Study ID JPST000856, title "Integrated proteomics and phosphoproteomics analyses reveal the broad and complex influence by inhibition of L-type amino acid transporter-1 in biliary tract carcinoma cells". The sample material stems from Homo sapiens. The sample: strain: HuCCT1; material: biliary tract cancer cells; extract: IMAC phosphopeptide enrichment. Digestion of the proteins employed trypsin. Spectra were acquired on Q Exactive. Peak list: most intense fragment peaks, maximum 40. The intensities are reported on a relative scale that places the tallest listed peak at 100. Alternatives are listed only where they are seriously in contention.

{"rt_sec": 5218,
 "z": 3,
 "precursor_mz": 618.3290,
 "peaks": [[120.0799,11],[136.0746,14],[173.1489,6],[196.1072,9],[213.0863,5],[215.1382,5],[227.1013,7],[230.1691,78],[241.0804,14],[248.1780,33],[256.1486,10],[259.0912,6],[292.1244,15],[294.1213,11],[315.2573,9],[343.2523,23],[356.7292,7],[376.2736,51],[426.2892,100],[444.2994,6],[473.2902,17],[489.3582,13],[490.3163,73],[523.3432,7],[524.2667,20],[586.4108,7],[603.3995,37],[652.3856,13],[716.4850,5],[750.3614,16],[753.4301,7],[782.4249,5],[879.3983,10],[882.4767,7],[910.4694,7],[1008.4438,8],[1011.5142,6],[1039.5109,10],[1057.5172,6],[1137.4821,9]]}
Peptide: [+229.1629]-LT[+79.9663]PEEEEILNK[+229.1629]
Posterior probability: 99%
Modifications: a TMT 6/10/11-plex tag on the N-terminus, phosphorylation on T2 and a TMT 6/10/11-plex tag on K11
Molecular formula: C73[13C]8H136N15[15N]2O29P
Theoretical neutral mass: 1851.9637 Da
Explained intensity: 74%
Protein match: Small ribosomal subunit protein eS8 (RPS8, P62241)
Residues: 129-139
Residues whose order the peaks leave open: P3-E4
Annotation: 227.1013 -> internal PE, 230.1691 -> whole tag, 241.0804 -> internal EE-H2O, 259.0912 -> internal EE, 315.2573 -> a1+, 343.2523 -> b1+, 376.2736 -> y1+, 426.2892 -> b2-H3PO4+, 473.2902 -> y2-NH3+, 490.3163 -> y2+, 523.3432 -> b3-H3PO4+, 524.2667 -> b2+, 603.3995 -> y3+, 652.3856 -> b4-H3PO4+, 716.4850 -> y4+, 750.3614 -> b4+, 879.3983 -> b5+, 910.4694 -> b6-H3PO4+, 1008.4438 -> b6+, 1039.5109 -> b7-H3PO4+, 1137.4821 -> b7+